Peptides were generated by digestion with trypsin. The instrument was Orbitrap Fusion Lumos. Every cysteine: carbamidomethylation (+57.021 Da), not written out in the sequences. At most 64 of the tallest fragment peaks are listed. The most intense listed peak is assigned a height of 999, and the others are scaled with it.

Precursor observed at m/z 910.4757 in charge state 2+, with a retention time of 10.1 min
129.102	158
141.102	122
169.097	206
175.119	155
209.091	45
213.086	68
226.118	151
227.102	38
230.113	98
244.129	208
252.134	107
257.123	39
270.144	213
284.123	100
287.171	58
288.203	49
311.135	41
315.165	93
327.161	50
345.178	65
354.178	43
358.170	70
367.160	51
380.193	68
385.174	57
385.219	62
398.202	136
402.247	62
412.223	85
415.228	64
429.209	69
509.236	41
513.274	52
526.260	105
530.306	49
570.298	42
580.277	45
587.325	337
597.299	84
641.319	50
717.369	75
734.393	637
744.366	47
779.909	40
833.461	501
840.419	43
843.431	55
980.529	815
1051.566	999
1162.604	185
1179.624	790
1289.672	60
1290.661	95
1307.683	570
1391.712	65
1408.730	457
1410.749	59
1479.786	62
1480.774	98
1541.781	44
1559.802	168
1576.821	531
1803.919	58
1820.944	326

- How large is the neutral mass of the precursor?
  1818.937 Da, obtained as 2 × (m/z − 1.00728).

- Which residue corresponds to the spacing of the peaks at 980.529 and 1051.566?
  The gap is 71.037, which matches alanine (A), residue mass 71.037.

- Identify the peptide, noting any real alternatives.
  - KDPATQQAFVFGQNLR (confidence 0.99)

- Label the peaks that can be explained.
  y9 (1051.566); y8 (980.529); y10 (1179.624); y6 (734.393); y11 (1307.683); y14 (1576.821); y7 (833.461); y12 (1408.730); y5 (587.325); internal-PAT (270.144); b2 (244.129); internal-PA (169.097); y10-NH3 (1162.604); y14-NH3 (1559.802); y1 (175.119); b2-H2O (226.118); internal-PATQ (398.202); internal-PA-CO (141.102); internal-PAT-H2O (252.134); internal-PATQQ (526.260); internal-DPA (284.123); internal-TQ (230.113); b4 (412.223); internal-PATQQA (597.299); y6-NH3 (717.369); internal-TQQ (358.170); internal-ATQQ (429.209); internal-DP (213.086); y12-NH3 (1391.712); y3 (402.247); y3-NH3 (385.219); internal-DPAT (385.174); b6 (641.319); y4 (530.306); y2 (288.203); b8 (840.419); y5-NH3 (570.298); y14-H2O^2 (779.909); internal-QQ (257.123); b2-NH3 (227.102)

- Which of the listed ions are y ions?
  y1, y2, y3, y4, y5, y6, y7, y8, y9, y10, y11, y12 and y14.